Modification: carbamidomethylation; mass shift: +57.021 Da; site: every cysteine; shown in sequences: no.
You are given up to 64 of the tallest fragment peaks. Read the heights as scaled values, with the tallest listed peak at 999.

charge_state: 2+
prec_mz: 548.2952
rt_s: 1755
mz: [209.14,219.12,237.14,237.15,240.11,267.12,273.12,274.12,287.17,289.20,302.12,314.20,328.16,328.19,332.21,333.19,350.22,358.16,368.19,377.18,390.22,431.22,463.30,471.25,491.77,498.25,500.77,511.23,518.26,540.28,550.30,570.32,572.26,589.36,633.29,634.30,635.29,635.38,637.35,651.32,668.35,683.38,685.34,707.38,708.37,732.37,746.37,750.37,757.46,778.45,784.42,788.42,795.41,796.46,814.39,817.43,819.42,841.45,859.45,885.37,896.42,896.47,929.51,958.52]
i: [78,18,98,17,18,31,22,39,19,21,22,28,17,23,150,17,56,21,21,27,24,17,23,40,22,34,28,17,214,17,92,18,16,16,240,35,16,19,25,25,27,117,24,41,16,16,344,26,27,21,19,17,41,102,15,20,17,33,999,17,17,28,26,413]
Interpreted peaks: 209.14: a2+; 219.12: b2-H2O+; 237.14: b2+; 273.12: y2-NH3+; 332.21: b3-H2O+; 350.22: b3+; 358.16: internal LDE; 463.30: b4+; 471.25: y8-NH3++; 518.26: y4+; 633.29: y5+; 707.38: b6+; 746.37: y6+; 841.45: y7-H2O+; 859.45: y7+; 958.52: y8+
Leading candidate: HVILDEVDR, 0.99
Modifications: none; Elemental formula: C47H78N14O16; Theoretical neutral mass: 1094.5720 Da; Matched intensity: 68%; Cleavages seen: 6 of 8; Measured neutral mass: 1094.576 Da; Order not shown by the fragments: V7-R9

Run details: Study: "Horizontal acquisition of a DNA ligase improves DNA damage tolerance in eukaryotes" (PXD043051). Taxonomy: Adineta vaga. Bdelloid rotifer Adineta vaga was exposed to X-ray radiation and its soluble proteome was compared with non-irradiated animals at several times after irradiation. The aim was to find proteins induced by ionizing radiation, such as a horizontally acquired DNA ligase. Experimental condition: material: whole animal soluble protein extract. Digest: trypsin. These spectra were measured on timsTOF Pro.